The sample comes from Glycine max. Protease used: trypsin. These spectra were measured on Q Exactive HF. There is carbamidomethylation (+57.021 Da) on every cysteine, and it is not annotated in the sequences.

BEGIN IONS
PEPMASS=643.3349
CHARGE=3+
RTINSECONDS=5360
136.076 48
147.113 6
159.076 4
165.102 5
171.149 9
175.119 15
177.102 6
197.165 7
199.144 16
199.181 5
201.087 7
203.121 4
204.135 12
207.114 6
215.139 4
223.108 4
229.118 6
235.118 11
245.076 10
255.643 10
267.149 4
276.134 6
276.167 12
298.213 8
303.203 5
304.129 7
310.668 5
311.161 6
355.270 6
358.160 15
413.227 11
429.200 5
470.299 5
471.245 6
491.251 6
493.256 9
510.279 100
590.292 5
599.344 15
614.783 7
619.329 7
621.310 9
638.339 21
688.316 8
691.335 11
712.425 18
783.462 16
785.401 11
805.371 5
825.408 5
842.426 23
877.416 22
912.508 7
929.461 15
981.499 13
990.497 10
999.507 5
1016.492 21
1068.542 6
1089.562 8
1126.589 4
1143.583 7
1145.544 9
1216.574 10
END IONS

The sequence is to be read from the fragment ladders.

Precursor m/z = 643.3349, charge = 3+, neutral mass = 1926.983 Da.

y ladder, read from the C-terminal end, beginning with water plus a proton (19.018):
y1 175.119: +156.101 = R
y2 276.167: +101.048 = T
y3 413.227: +137.060 = H
y4 510.279: +97.052 = P
y5 638.339: +128.060 = Q
y6 785.401: +147.062 = F
y7 842.426: +57.025 = G
y8 929.461: +87.035 = S
y9 1016.492: +87.031 = S
y10 1145.544: +129.052 = E
y11 1216.574: +71.030 = A
Mass difference, last y ion to MH+: 711.42 = a gap of unknown composition

b series, reading in from the N-terminus, initial value a proton (1.007):
b? 355.270: +354.263 = a gap of unknown composition
b? 470.299: +115.029 = D
b? 599.344: +129.045 = E
b? 712.425: +113.081 = L/I
b? 783.462: +71.037 = A
b? 912.508: +129.046 = E
b? 1143.583: +231.075 = a gap (could be A + C(+57.02), in either order)

The steps fix <gap 354.263>DELAESSGFQPHTR, where a mass stands for residues that they leave open. Each L may be isoleucine.

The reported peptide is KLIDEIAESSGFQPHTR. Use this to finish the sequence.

354.263 = KLI (calculated 354.263)
The whole peptide comes to 1926.980 Da, against 1926.983 measured.

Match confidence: 0.99
Labelled peaks: 175.119 (y(1)+), 201.087 (internal AE), 207.114 (y(3)++), 229.118 (internal ID), 235.118 (internal PH), 245.076 (internal DE), 255.643 (y(4)++), 276.134 (internal FQ), 276.167 (y(2)+), 310.668 (y(5)-H2O++), 311.161 (y(5)-NH3++), 355.270 (b(3)+), 358.160 (internal IDE), 413.227 (y(3)+), 429.200 (internal DEIA), 470.299 (b(4)+), 471.245 (internal LIDE), 493.256 (y(4)-NH3+), 510.279 (y(4)+), 599.344 (b(5)+), 621.310 (y(5)-NH3+), 638.339 (y(5)+), 712.425 (b(6)+), 783.462 (b(7)+), 785.401 (y(6)+), 825.408 (y(7)-NH3+), 842.426 (y(7)+), 912.508 (b(8)+), 929.461 (y(8)+), 1016.492 (y(9)+), 1143.583 (b(11)+), 1145.544 (y(10)+), 1216.574 (y(11)+)